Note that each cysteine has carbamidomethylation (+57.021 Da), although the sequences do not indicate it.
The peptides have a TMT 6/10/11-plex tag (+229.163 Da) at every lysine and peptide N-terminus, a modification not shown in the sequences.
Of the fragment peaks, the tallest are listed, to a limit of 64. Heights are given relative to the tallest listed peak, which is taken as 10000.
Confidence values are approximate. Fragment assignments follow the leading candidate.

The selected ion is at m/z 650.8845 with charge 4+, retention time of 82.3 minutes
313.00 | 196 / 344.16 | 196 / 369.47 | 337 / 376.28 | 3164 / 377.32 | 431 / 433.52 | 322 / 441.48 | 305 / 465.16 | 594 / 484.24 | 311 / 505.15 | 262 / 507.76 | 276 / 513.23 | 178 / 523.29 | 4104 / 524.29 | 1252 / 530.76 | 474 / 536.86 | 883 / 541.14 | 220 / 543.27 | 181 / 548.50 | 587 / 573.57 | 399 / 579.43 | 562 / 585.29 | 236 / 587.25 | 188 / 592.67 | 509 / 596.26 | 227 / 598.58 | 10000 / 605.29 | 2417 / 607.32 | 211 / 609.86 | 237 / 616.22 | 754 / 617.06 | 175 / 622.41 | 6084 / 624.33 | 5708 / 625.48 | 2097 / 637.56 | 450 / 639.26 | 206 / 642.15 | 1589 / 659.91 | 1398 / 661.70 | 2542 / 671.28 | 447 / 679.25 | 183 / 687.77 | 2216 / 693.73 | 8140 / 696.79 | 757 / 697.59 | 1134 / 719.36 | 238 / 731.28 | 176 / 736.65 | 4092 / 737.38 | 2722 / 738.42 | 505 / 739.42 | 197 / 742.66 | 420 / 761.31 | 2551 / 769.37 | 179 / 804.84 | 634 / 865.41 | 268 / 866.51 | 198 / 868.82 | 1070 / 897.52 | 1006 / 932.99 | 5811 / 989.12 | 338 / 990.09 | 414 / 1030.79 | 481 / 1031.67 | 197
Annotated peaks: 376.28 y1, 377.32 y1 iso1, 523.29 y2, 524.29 y2 iso1, 605.29 y9 2+ or b8 2+, 607.32 y3-NH3, 624.33 y3, 625.48 y3 iso1, 661.70 b9 2+, 687.77 b10-H2O 2+ or y11-H2O 2+, 719.36 y4-H2O, 737.38 y4, 738.42 y4 iso1, 761.31 b11 2+, 868.82 b13 2+, 932.99 b15 2+, 989.12 b16 2+
Best hit: RPEEIIQILAQSQGAITFK
Confidence: 99%
Mods: only the fixed ones
Formula: C112[13C]8H200N28[15N]2O33
Bonds covered: 7 of 18
Source protein: MAGUK p55 subfamily member 7 (MPP7, Q5T2T1)
Organism: Homo sapiens
Order taken from the database: R1-L9, A10-Q11, S12-Q13, G14-A15

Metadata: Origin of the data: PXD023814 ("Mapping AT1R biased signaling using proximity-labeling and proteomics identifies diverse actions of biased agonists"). Species of origin: Homo sapiens. The sample: material: cells (streptavidin-enriched proximity-labeled proteins); genotype: doxycycline-inducible AT1R-APEX overexpression; extract: biotin-streptavidin enrichment; method: TMT multiplexed labeling, Orbitrap. Enzyme: trypsin. MS/MS fragmentation: CID. Fragment m/z values are accurate only to about 0.5.